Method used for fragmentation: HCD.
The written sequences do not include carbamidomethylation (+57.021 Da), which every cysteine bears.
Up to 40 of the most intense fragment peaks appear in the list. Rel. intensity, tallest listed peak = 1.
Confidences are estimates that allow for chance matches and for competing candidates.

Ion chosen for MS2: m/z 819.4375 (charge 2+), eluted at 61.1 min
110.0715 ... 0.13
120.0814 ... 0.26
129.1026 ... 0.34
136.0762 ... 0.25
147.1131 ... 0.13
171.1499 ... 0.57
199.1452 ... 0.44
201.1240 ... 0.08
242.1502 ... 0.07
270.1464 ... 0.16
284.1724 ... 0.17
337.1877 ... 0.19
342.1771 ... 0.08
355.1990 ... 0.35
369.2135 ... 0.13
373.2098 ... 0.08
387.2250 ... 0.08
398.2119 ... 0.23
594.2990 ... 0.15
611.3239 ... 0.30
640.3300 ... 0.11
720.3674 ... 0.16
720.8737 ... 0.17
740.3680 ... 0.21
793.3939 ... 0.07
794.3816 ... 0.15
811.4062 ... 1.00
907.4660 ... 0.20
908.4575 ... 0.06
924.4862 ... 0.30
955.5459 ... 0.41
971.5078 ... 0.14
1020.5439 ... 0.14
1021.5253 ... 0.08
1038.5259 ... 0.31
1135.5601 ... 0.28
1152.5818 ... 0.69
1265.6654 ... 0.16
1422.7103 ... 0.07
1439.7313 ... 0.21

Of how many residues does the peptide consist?
15 residues long.

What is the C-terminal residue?
Residue: lysine (K).

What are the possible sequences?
{"VVSSINNIAENVNHK": "confident"}

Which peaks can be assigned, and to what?
811.4062 y7 | 1152.5818 y10 | 171.1499 a2 | 199.1452 b2 | 355.1990 b4-H2O | 129.1026 y1-H2O | 1038.5259 y9 | 611.3239 y5 | 924.4862 y8 | 1135.5601 y10-NH3 | 398.2119 y3 | 740.3680 y6 | 1439.7313 y13 | 907.4660 y8-NH3 | 720.8737 y13++ isotope | 284.1724 y2 | 1265.6654 y11 | 720.3674 y13++ | 794.3816 y7-NH3 | 594.2990 y5-NH3 | 147.1131 y1 | 110.0715 H immonium | 342.1771 internal-INN | 201.1240 internal-SI | 387.2250 internal-VSSI | 1021.5253 y9-NH3 | 373.2098 b4 | 1422.7103 y13-NH3 | 793.3939 y7-H2O

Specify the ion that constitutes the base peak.
That peak, m/z 811.4062, is y7: the last 7 residues (AENVNHK), charge 1+.